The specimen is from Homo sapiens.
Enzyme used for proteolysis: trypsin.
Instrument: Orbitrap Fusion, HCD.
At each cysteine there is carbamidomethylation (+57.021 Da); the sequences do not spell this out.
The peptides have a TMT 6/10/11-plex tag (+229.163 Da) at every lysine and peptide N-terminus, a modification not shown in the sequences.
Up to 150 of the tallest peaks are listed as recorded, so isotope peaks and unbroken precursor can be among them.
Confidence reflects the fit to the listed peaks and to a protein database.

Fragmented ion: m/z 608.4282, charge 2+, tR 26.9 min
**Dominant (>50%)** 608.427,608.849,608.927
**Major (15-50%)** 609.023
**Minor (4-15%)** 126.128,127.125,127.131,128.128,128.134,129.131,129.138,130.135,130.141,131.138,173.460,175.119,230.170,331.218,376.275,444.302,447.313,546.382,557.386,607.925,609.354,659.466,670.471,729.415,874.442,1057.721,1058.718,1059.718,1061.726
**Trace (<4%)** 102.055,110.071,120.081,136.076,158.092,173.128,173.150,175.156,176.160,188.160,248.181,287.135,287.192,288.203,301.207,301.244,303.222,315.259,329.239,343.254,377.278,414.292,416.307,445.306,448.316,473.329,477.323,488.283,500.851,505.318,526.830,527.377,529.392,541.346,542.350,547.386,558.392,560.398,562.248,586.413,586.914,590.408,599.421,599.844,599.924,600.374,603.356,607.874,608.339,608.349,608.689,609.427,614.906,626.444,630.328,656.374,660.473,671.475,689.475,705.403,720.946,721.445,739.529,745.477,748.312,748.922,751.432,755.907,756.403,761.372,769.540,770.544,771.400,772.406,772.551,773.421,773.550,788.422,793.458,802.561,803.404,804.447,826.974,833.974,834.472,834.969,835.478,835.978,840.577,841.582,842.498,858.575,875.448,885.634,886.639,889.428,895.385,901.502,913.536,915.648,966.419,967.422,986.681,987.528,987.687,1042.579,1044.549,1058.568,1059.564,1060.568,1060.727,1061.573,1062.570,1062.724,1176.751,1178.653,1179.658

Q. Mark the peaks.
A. 376.275: y1; 447.313: y2; 546.382: y3; 659.466: y4; 772.551: y5; 885.634: y6; 331.218: b1; 444.302: b2; 557.386: b3; 670.471: b4; 769.540: b5; 840.577: b6; 303.222: a1; 416.307: a2; 529.392: a3; 599.421: precursor-H2O(2+); 608.427: precursor(2+); 230.170: whole tag; 126.128: tag reporter; 127.125: tag reporter; 127.131: tag reporter; 128.128: tag reporter; 128.134: tag reporter; 129.131: tag reporter; 129.138: tag reporter; 130.135: tag reporter; 130.141: tag reporter; 131.138: tag reporter; 377.278: y1+i; 445.306: b2+i; 448.316: y2+i; 547.386: y3+i; 558.392: b3+i; 599.924: precursor-H2O(2+)+i; 608.927: precursor(2+)+i; 609.427: precursor(2+)+2i; 660.473: y4+i; 671.475: b4+i; 770.544: b5+i; 773.550: y5+i; 841.582: b6+i; 886.639: y6+i

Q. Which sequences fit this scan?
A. TLILVAK (prob. 99%)
Likely interfering peptide: IAWEIAER/2 at m/z 608.85, with 175.119: y1; 414.292: b2; 488.283: y4; 600.374: b3; 729.415: b4; 803.404: y6; 842.498: b5; 874.442: y7; 913.536: b6; 1042.579: b7